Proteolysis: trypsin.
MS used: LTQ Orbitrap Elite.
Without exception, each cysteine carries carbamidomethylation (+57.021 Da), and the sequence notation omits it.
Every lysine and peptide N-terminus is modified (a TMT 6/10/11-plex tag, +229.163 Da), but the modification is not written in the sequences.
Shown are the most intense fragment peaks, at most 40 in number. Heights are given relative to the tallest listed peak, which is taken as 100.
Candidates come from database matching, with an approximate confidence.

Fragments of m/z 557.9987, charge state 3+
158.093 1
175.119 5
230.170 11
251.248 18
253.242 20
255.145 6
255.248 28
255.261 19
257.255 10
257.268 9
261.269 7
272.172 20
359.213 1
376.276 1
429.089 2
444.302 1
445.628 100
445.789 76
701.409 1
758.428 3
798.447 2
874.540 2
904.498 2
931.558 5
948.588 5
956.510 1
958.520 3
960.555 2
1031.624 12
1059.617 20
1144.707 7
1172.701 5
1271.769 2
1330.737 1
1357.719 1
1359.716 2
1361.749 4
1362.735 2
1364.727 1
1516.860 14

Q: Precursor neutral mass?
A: 1670.974 Da = 3 × (m/z − 1.00728).

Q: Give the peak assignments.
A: {"1059.617": "b6+", "272.172": "y2+", "1031.624": "a6+", "230.170": "cleaved tag", "1144.707": "a7+", "255.145": "y2-NH3+", "1172.701": "b7+", "175.119": "y1+", "931.558": "b5+", "874.540": "b4+", "1271.769": "b8+", "798.447": "y7+", "158.093": "y1-NH3+"}

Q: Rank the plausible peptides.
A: GKTEGQIVEPR, 0.99

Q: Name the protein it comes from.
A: Inosine triphosphate pyrophosphatase (ITPA, A0A3Q2CCM0), residues 133 to 143.

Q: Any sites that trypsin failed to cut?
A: 1, after K2.